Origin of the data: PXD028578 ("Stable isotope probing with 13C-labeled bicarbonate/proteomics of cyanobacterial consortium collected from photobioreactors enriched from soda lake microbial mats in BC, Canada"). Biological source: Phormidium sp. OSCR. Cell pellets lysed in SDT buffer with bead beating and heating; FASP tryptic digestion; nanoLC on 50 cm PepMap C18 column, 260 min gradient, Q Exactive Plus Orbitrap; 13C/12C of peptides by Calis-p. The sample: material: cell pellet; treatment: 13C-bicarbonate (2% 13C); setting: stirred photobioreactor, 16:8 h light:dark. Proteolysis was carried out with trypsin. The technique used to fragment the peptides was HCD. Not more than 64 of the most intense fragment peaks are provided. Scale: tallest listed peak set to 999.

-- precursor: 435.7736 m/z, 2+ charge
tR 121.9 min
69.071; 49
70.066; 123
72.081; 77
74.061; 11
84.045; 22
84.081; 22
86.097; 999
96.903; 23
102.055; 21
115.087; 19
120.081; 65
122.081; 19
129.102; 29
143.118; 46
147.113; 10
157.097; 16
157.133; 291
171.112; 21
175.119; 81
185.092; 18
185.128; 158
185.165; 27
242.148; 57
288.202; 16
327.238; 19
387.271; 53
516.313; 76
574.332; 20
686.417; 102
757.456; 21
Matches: {"IAGLEVLR": "75%", "IAGIEVLR": "25%"}
Precursor neutral mass: 869.533 Da
Matched peaks (best match):
72.081,imm(V)
84.045,imm(E-H2O)
86.097,imm(L/I)
102.055,imm(E)
143.118,GL-CO internal
157.133,a2
171.112,GL internal
175.119,y1
185.128,b2
242.148,b3
288.202,y2
387.271,y3
516.313,y4
686.417,y6
757.456,y7